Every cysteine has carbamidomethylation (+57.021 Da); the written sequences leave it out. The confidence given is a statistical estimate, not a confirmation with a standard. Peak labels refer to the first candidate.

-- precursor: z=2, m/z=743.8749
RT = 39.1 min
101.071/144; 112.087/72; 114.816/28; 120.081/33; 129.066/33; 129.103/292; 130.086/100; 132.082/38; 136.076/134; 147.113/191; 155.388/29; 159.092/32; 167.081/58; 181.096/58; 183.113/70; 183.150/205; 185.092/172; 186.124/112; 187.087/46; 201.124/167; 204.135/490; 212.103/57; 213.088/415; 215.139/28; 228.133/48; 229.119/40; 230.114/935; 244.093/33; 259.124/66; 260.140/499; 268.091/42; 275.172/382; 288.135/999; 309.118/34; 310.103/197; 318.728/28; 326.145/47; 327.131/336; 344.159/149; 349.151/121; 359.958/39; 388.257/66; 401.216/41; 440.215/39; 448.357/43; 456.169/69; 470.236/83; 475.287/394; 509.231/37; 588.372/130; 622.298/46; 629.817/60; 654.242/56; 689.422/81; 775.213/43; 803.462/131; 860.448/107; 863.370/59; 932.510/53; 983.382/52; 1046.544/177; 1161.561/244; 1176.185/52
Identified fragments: y(1) +K 147.11; y(2) +G 204.14; y(3) +A 275.17; y(4) +L 388.26; y(5) +S 475.29; y(6) +L 588.37; y(7) +T 689.42; y(8) +N 803.46; y(9) +E 932.51; y(10) +N 1046.54; y(11) +D 1161.56; y(12)²⁺ +P 629.82; b(2) +LD 229.12; y(1)-H2O 129.10; y(1)-NH3 130.09; y(2)-H2O 186.12; a(2) 201.12; int PDN 327.13
Call: LDPDNENTLSLAGK
Confidence: 0.99
Modifications: none | Precursor error: +2.8 ppm | Bond coverage: 12 of 13 | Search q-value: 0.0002 | Protein match: TPR domain-containing protein (TPE_2396, S5ZWS9) | Measured neutral mass: 1485.735 Da | Order taken from the database: L1-D2

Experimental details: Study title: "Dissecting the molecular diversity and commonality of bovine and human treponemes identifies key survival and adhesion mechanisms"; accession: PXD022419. Recorded for this sample: organism: Treponema pedis; material: cell pellet. Cleaved with trypsin. The data come from Q Exactive.